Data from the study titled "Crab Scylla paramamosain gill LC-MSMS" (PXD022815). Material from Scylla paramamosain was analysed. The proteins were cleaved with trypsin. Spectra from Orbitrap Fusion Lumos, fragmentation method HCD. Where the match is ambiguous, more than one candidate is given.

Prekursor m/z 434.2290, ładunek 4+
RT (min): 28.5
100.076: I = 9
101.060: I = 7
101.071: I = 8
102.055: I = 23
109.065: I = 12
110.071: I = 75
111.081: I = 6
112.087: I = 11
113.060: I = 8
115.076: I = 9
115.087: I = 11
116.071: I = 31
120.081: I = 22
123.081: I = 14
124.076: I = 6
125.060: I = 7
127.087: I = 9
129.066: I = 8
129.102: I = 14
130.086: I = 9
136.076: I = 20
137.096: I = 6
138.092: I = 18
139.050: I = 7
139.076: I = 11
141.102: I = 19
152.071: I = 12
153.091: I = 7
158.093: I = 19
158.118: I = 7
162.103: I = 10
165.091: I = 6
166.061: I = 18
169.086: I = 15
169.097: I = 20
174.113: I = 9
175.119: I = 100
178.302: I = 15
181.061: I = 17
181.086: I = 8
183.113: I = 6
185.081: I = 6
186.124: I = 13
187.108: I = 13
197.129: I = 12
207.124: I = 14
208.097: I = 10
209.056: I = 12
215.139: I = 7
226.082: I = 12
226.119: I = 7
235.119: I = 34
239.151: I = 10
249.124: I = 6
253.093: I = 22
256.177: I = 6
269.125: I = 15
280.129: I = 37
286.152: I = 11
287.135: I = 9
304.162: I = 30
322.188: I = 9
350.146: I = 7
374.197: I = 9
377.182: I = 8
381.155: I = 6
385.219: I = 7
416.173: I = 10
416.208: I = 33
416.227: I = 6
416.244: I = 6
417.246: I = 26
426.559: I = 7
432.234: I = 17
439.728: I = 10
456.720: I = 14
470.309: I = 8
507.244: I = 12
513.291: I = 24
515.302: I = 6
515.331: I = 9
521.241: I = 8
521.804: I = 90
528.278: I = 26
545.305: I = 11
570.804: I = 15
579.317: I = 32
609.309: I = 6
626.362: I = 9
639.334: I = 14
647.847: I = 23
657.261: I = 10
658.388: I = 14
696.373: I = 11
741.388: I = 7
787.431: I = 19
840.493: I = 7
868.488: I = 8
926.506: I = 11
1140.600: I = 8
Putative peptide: ENVPHDVRELQLER
Confidence: very strong, 99%
Not ruled out: none
Monoisotopic mass: 1732.8856 Da; Mass error: +0.7 ppm; Explained intensity: 49%; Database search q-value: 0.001; Taxon: Scylla paramamosain; Order taken from the database: E1-V3, V7-R8
Interpreted peaks:
* 101.07 = immonium Q
* 102.06 = a1
* 110.07 = immonium H
* 112.09 = immonium R-NH3
* 158.09 = y1-NH3
* 175.12 = y1
* 197.13 = int VP
* 207.12 = int PH-CO
* 226.08 = b2-H2O
* 235.12 = int PH
* 253.09 = int HD
* 256.18 = int VR
* 286.15 = y2-H2O
* 287.14 = y2-NH3
* 304.16 = y2
* 350.15 = int PHD
* 385.22 = int VRE
* 417.25 = y3
* 432.23 = y10+++
* 513.29 = y8-NH3++
* 521.80 = y8++
* 528.28 = y4-NH3
* 545.31 = y4
* 570.80 = y9-NH3++
* 579.32 = y9++
* 639.33 = y10-NH3++
* 647.85 = y10++
* 658.39 = y5
* 696.37 = y11++
* 787.43 = y6
* 926.51 = y7-NH3
* 1140.60 = y9-NH3